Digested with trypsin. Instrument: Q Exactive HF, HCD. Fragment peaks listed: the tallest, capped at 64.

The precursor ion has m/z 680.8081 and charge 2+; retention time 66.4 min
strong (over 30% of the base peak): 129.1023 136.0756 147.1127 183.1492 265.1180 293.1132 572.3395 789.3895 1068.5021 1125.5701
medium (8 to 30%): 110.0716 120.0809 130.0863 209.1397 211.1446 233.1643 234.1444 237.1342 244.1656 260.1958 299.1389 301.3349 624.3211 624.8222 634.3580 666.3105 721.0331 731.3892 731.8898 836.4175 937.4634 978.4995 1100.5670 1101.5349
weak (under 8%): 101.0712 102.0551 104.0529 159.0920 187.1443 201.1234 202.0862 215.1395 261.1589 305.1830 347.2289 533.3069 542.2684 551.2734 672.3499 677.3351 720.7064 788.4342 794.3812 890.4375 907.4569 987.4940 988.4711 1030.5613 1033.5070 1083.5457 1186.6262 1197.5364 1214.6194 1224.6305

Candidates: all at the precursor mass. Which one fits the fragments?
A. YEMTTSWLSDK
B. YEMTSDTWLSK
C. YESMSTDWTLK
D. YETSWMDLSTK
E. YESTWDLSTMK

Selected: B, YEMTSDTWLSK. Count the b and y ions that match: 6 for A, 10 for B, 5 for C, 4 for D and 4 for E.

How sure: firm
Peak annotations: 102.0551 immonium E | 104.0529 immonium M | 129.1023 y1-H2O | 130.0863 y1-NH3 | 136.0756 immonium Y | 147.1127 y1 | 159.0920 immonium W | 234.1444 y2 | 265.1180 a2 | 293.1132 b2 | 347.2289 y3 | 533.3069 y4 | 634.3580 y5 | 836.4175 y7 | 937.4634 y8 | 1068.5021 y9 | 1197.5364 y10
Another precursor seems to contribute: HVFAIFNTEQR (2+, m/z 681.35): 237.1342 b2 | 794.3812 y6 | 907.4569 y7 | 978.4995 y8 | 1125.5701 y9 | 1224.6305 y10